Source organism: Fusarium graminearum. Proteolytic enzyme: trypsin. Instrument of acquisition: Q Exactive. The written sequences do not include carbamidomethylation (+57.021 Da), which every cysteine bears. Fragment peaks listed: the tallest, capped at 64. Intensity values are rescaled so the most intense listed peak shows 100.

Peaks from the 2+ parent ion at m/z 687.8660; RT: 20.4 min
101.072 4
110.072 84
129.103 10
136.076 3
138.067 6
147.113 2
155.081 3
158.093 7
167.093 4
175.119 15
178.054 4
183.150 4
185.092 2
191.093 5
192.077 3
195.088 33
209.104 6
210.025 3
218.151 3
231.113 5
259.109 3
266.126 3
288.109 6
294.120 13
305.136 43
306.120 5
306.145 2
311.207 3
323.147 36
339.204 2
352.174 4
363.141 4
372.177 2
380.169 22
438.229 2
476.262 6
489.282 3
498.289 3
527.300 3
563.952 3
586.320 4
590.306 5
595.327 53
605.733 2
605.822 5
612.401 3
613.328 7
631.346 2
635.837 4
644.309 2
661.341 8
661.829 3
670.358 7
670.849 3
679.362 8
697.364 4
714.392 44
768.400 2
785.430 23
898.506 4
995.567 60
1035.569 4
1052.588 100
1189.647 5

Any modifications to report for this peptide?
None.

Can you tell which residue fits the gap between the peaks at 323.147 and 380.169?
The interval measures 57.022 and matches glycine (G), residue mass 57.021.

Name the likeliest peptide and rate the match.
1. NAHGPIAPQSNIR (confidence 99%)

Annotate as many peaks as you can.
ion	m/z
imm(Q)	101.072
imm(H)	110.072
GP internal	155.081
a2	158.093
HG-CO internal	167.093
y1	175.119
HG internal	195.088
AH internal	209.104
AHG internal	266.126
b3-H2O	305.136
b3-NH3	306.120
b3	323.147
GPIA internal	339.204
a4	352.174
b4-NH3	363.141
b4	380.169
y4	489.282
y9++	498.289
y11-H2O++	586.320
b6	590.306
y11++	595.327
b7	661.341
y6-NH3	697.364
y6	714.392
y7-NH3	768.400
y7	785.430
y8	898.506
y9	995.567
y10-NH3	1035.569
y10	1052.588
y11	1189.647

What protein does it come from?
Diaminohydroxyphosphoribosylamino-pyrimidine deaminase (FUG_LOCUS187895, A0A4E9D976, Gibberella zeae), residues 168 to 180.

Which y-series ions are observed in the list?
y1, y4, y6, y7, y8, y9, y10 and y11.

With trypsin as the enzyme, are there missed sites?
No.